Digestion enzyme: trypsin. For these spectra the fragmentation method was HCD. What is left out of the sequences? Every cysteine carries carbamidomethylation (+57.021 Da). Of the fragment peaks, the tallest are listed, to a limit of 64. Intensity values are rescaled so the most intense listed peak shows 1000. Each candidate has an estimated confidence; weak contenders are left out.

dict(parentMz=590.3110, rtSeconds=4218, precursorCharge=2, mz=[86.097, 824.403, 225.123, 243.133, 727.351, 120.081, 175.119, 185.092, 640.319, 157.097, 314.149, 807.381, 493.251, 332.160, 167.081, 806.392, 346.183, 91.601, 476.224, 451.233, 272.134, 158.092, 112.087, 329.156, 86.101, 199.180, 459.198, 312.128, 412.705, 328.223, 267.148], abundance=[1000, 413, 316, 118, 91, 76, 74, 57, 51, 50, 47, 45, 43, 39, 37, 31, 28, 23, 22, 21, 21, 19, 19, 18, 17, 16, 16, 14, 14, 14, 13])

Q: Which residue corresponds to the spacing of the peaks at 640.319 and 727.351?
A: That is a gap of 87.032, so it matches serine (S) (residue mass 87.032).

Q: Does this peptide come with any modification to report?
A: Reportable modification: yes; acetylation on the N-terminus.

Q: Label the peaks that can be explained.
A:
86.097: Imm-L/I
824.403: y(7)
225.123: b(2)-H2O
243.133: b(2)
727.351: y(6)
120.081: Imm-F
175.119: y(1)
185.092: internal PS
640.319: y(5)
157.097: internal PS-CO
314.149: internal PSF-H2O
807.381: y(7)-NH3
493.251: y(4)
332.160: internal PSF
167.081: internal PS-H2O
806.392: y(7)-H2O
346.183: y(3)
476.224: y(4)-NH3
272.134: y(2)-NH3
158.092: y(1)-NH3
112.087: Imm-R-NH3
329.156: y(3)-NH3
412.705: y(7)++
328.223: a(3)

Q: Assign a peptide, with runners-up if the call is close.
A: {"(+42.01)-SLIPSFFGNR": 0.99}

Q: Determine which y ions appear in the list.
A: y1, y3, y4, y5, y6 and y7.

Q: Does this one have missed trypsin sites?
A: No, none.

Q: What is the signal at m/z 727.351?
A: m/z 727.351 corresponds to y(6), i.e. the last 6 residues (SFFGNR), charge 1+.

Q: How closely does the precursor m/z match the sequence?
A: The m/z calculates to 590.3115, so the error is -0.8 ppm.